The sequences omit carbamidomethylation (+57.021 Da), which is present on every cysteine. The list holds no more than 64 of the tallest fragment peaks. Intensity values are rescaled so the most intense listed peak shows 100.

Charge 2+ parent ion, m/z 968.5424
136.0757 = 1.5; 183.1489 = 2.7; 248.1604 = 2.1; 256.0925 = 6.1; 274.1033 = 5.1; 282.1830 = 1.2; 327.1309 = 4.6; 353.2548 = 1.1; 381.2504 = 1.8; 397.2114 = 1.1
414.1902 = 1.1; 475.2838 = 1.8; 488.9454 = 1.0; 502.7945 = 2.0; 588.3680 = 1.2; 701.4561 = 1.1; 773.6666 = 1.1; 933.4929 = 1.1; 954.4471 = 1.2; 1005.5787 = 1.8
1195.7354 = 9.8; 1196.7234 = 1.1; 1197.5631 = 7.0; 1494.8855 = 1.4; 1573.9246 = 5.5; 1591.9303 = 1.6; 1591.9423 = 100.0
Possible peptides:
1) DGTAPPTTPNIAVLLQVTK: 90%
Molecular formula: C86H146N22O28 | Precursor error: +1.3 ppm | Share of listed intensity explained: 83% | Bonds covered: 8 of 18 | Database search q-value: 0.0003 | Measured neutral mass: 1935.070 Da | Residues whose order the peaks leave open: D1-T3, P6-T8, P9-V13, Q16-V17, T18-K19
Labelled peaks: y2 at 248.1604, y4 at 475.2838, y5 at 588.3680, y6 at 701.4561, y11 at 1195.7354, y14 at 1494.8855, y15 at 1591.9423, b3 at 274.1033, y15-H2O at 1573.9246, b3-H2O at 256.0925, b4-H2O at 327.1309

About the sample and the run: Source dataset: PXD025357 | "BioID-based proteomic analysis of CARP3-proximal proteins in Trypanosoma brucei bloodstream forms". Organism(s): Trypanosoma brucei. Recorded for this sample: material: cells; time: bloodstream form. Protein digestion was performed with trypsin. Spectrometer: Q Exactive. Fragment peaks have been charge-reduced to 1+ wherever their charge could be determined.